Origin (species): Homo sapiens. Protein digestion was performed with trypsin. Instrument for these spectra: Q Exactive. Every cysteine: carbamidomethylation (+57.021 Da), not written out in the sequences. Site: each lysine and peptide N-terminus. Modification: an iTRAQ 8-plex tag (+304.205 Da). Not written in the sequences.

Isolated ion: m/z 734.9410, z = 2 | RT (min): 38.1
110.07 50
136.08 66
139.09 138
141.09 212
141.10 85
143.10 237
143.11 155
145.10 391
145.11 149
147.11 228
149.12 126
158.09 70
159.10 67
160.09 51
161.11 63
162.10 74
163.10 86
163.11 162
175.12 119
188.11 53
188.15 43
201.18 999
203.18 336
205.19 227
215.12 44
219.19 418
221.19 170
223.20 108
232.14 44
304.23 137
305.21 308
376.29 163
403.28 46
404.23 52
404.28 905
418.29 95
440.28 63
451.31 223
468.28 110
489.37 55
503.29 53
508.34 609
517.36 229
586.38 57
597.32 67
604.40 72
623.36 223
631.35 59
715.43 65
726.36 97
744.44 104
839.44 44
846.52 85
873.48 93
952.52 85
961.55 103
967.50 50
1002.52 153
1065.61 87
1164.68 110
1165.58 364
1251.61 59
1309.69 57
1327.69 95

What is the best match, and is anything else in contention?
VISELN(deam)GK, probability 99%

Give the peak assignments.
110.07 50 none
136.08 66 none
139.09 138 none
141.09 212 none
141.10 85 none
143.10 237 none
143.11 155 none
145.10 391 none
145.11 149 none
147.11 228 none
149.12 126 none
158.09 70 none
159.10 67 none
160.09 51 none
161.11 63 none
162.10 74 none
163.10 86 none
163.11 162 none
175.12 119 none
188.11 53 none
188.15 43 none
201.18 999 none
203.18 336 none
205.19 227 none
215.12 44 none
219.19 418 none
221.19 170 none
223.20 108 none
232.14 44 none
304.23 137 none
305.21 308 whole tag
376.29 163 a1
403.28 46 none
404.23 52 none
404.28 905 b1
418.29 95 none
440.28 63 none
451.31 223 y1
468.28 110 none
489.37 55 a2
503.29 53 none
508.34 609 y2
517.36 229 b2
586.38 57 b3-18
597.32 67 none
604.40 72 b3
623.36 223 y3
631.35 59 none
715.43 65 b4-18
726.36 97 none
744.44 104 none
839.44 44 none
846.52 85 b5
873.48 93 none
952.52 85 y6
961.55 103 b6
967.50 50 none
1002.52 153 none
1065.61 87 y7
1164.68 110 none
1165.58 364 none
1251.61 59 none
1309.69 57 none
1327.69 95 none

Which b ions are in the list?
b1, b2, b3, b5 and b6.

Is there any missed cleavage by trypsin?
None were missed.

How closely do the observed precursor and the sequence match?
Calc. m/z 734.9452, error -5.7 ppm.

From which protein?
Large ribosomal subunit protein P2 (RPLP2, P05387), residues 42 to 49.